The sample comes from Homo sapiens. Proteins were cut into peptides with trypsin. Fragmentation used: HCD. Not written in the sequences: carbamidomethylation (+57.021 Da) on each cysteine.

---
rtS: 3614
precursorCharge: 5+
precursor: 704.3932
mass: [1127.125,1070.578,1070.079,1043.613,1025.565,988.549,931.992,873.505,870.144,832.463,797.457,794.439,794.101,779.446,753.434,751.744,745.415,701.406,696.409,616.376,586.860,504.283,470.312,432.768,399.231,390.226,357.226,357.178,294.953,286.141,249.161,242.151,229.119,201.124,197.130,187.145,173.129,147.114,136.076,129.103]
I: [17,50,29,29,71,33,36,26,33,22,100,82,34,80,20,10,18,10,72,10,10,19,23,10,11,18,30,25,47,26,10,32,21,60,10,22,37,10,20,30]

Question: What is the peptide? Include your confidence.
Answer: SIRLPETIDLGALYLSMKDTEKGIKELNLEK
Confidence: 0.99
Alternative assignments: none in contention

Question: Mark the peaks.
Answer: b7 at 797.46; y21 3+ iso1 at 794.44; b7-H2O at 779.45; b6 at 696.41; b9 at 1025.57; b2 at 201.12; y18 2+ iso1 at 1070.58; a2 at 173.13; y16 2+ at 931.99; y21 3+ at 794.10; y17 2+ at 988.55; y23 3+ at 870.14; LGA internal at 242.15; b3 at 357.23; y1-H2O at 129.10; y18 2+ at 1070.08; y9 at 1043.61; y7 at 873.51; DLG internal at 286.14; ELN internal at 357.18; b4 at 470.31; ID internal at 229.12; imm. Y at 136.08; b9-H2O 2+ at 504.28; b7-H2O 2+ at 390.23; y6 at 745.42; b7 2+ at 399.23; y12 2+ at 701.41; y1 at 147.11; y5 at 616.38

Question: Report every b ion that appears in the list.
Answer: b2, b3, b4, b6, b7 and b9.

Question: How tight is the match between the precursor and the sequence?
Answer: The calculated m/z equals 704.3895; accordingly, the error equals +5.2 ppm.